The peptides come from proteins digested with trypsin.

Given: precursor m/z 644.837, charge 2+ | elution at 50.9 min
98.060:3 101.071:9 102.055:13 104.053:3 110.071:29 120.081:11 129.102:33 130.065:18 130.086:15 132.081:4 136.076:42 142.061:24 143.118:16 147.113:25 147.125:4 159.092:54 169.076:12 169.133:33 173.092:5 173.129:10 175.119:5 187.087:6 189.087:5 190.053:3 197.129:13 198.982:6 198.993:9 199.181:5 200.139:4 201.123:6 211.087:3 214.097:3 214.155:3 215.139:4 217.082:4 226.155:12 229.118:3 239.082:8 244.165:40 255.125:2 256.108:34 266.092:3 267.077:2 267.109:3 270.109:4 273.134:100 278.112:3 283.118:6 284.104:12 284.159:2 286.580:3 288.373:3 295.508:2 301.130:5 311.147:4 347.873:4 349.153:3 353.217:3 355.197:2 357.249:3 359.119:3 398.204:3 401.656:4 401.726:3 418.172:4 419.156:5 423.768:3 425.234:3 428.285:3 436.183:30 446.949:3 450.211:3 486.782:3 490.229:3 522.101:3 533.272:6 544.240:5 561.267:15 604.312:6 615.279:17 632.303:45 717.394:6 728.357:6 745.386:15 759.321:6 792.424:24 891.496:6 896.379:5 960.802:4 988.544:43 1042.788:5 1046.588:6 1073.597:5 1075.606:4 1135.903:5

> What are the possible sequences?
NWPVSNYAIPK
Confidence: 0.99

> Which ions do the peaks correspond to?
- y1-H2O, 129.102
- y1-NH3, 130.086
- imm(Y), 136.076
- y1, 147.113
- imm(W), 159.092
- y2-H2O, 226.155
- y2, 244.165
- a2, 273.134
- b2-H2O, 283.118
- b2-NH3, 284.104
- int PVS, 284.159
- b2, 301.130
- int NYA, 349.153
- y3, 357.249
- int PVSN, 398.204
- y4, 428.285
- int SNYA, 436.183
- int PVSNY, 561.267
- int PVSNYA, 632.303
- y7, 792.424
- y8, 891.496
- y9, 988.544

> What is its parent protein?
Hepatopoietin-A (A0A3Q0KP79), residues 1156 to 1166.

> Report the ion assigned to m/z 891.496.
That peak, m/z 891.496, is y8: the last 8 residues (VSNYAIPK), charge 1+.

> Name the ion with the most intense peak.
Peak m/z 273.134 -> a2: the first 2 residues (NW), charge 1+, minus CO.

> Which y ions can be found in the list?
y1, y2, y3, y4, y7, y8 and y9.